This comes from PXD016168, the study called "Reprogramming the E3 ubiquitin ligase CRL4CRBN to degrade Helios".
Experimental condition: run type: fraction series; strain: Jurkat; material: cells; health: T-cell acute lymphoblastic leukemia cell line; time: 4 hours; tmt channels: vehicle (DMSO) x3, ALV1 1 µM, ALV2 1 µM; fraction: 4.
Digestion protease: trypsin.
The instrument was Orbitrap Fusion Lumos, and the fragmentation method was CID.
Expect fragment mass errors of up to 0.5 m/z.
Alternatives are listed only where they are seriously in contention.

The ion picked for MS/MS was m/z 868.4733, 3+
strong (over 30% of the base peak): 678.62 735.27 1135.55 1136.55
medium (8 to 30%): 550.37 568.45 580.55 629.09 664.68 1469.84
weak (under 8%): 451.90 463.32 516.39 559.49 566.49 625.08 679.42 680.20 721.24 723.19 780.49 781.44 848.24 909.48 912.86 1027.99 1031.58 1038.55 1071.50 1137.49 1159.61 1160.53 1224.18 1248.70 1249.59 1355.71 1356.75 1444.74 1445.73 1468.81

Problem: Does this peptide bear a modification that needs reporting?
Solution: Yes. Modification entry: a TMT 6/10/11-plex tag on the N-terminus, a TMT 6/10/11-plex tag on K1 and a TMT 6/10/11-plex tag on K17.

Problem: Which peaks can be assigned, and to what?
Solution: 463.32 is y2 | 550.37 is y3 | 780.49 is y5 | 909.48 is y6 | 1038.55 is y7 | 1135.55 is y8 | 568.45 is y8++ | 1248.70 is y9 | 625.08 is y9++ | 1444.74 is y11 | 723.19 is y11++ | 451.90 is b4++ | 1031.58 is b5 | 516.39 is b5++ | 1159.61 is b6 | 580.55 is b6++ | 629.09 is b7++ | 1355.71 is b8 | 678.62 is b8++ | 1468.81 is b9 | 735.27 is b9++ | 848.24 is b11++ | 781.44 is y5 isotope | 1136.55 is y8 isotope

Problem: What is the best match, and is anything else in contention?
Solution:
- [TMT6plex]-K[TMT6plex]EGEEQPVLPEETESSK[TMT6plex] (confidence 99%)

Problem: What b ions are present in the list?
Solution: b4, b5, b6, b7, b8, b9 and b11.